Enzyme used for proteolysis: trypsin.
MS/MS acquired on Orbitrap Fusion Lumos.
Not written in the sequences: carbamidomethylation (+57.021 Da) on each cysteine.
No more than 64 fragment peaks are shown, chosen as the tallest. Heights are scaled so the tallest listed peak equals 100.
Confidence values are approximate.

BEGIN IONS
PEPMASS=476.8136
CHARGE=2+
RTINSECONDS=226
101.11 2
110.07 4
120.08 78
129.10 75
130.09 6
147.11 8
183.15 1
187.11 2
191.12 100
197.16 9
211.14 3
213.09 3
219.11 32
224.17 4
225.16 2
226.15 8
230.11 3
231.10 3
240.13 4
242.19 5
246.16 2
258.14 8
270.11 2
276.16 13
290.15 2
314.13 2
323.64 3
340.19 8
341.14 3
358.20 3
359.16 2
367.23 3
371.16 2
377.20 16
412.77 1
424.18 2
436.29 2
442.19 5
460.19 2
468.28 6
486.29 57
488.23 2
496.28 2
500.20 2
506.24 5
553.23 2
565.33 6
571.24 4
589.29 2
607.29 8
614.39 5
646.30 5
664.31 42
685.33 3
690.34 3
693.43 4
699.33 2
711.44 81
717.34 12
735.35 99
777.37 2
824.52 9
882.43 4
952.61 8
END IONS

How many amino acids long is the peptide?
Length: 8 residues.

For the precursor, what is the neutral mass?
951.613 Da, where the mass equals 2 times (m/z − 1.00728).

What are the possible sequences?
KLPKPLEK
Reliability: 99%
Also possible: none in contention

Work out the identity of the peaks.
101.11 -> a1 | 129.10 -> y1-H2O | 130.09 -> y1-NH3 | 147.11 -> y1 | 224.17 -> b2-H2O | 225.16 -> b2-NH3 | 242.19 -> b2 | 258.14 -> y2-H2O | 276.16 -> y2 | 340.19 -> internal PLE | 412.77 -> y7++ | 436.29 -> internal LPKP | 468.28 -> y4-H2O | 486.29 -> y4 | 565.33 -> internal PKPLE | 614.39 -> y5 | 693.43 -> y6-H2O | 711.44 -> y6 | 824.52 -> y7 | 952.61 -> prec
Apparently also in the isolation window: AFAGTETEK (2+), giving 219.11 -> b2 | 290.15 -> b3 | 377.20 -> y3 | 506.24 -> y4 | 607.29 -> y5 | 664.31 -> y6 | 735.35 -> y7